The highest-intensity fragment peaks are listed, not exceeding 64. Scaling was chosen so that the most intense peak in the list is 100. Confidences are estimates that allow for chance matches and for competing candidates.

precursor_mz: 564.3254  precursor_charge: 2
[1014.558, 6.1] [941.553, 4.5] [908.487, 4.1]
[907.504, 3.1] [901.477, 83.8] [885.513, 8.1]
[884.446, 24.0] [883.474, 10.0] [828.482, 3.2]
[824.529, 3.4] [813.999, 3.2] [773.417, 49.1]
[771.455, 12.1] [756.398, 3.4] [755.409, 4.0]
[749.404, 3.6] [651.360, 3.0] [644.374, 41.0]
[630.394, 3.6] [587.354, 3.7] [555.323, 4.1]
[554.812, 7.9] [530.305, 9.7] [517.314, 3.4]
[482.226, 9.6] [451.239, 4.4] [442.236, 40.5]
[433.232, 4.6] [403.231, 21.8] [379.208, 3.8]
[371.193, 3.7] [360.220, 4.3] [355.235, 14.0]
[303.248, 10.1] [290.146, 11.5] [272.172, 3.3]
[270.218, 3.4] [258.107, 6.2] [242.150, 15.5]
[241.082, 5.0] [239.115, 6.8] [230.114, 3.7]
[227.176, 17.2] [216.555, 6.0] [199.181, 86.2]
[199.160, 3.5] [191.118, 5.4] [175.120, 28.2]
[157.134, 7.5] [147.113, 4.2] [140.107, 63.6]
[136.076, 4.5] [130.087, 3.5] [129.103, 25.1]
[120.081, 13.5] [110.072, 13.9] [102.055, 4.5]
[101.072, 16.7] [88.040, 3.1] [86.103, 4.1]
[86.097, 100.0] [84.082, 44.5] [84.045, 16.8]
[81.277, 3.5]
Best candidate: LIQEGK[Propionyl]LDR [90%]
Mods: propionylation on K6 | Mass error: +1.4 ppm | Bond coverage: 8 of 8 | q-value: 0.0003 | Measured neutral mass: 1126.636 Da | Residues the ladder does not order: none
Explained peaks:
[1014.558, 6.1] [y8] [941.553, 4.5] [?] [908.487, 4.1] [?]
[907.504, 3.1] [?] [901.477, 83.8] [y7] [885.513, 8.1] [?]
[884.446, 24.0] [y7-NH3] [883.474, 10.0] [?] [828.482, 3.2] [?]
[824.529, 3.4] [?] [813.999, 3.2] [?] [773.417, 49.1] [y6]
[771.455, 12.1] [?] [756.398, 3.4] [y6-NH3] [755.409, 4.0] [y6-H2O]
[749.404, 3.6] [?] [651.360, 3.0] [?] [644.374, 41.0] [y5]
[630.394, 3.6] [?] [587.354, 3.7] [y4] [555.323, 4.1] [precursor-H2O 2+]
[554.812, 7.9] [?] [530.305, 9.7] [?] [517.314, 3.4] [?]
[482.226, 9.6] [?] [451.239, 4.4] [y7 2+] [442.236, 40.5] [y7-H2O 2+]
[433.232, 4.6] [?] [403.231, 21.8] [y3] [379.208, 3.8] [?]
[371.193, 3.7] [int. IQE] [360.220, 4.3] [?] [355.235, 14.0] [b3]
[303.248, 10.1] [?] [290.146, 11.5] [y2] [272.172, 3.3] [?]
[270.218, 3.4] [?] [258.107, 6.2] [int. QE] [242.150, 15.5] [int. IQ]
[241.082, 5.0] [?] [239.115, 6.8] [?] [230.114, 3.7] [int. QE-CO]
[227.176, 17.2] [b2] [216.555, 6.0] [?] [199.181, 86.2] [a2]
[199.160, 3.5] [?] [191.118, 5.4] [?] [175.120, 28.2] [y1]
[157.134, 7.5] [?] [147.113, 4.2] [?] [140.107, 63.6] [?]
[136.076, 4.5] [?] [130.087, 3.5] [?] [129.103, 25.1] [?]
[120.081, 13.5] [?] [110.072, 13.9] [?] [102.055, 4.5] [E immonium]
[101.072, 16.7] [Q immonium] [88.040, 3.1] [D immonium] [86.103, 4.1] [?]
[86.097, 100.0] [L/I immonium] [84.082, 44.5] [?] [84.045, 16.8] [E-H2O immonium]
[81.277, 3.5] [?]

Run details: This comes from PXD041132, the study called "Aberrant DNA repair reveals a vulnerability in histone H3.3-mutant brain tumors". Material from Homo sapiens was analysed. Conditions of this sample: strain: U2OS; material: cells (histone gel bands from total extract). Digestion was done with trypsin. Tandem mass spectra were obtained on Q Exactive HF by means of HCD fragmentation.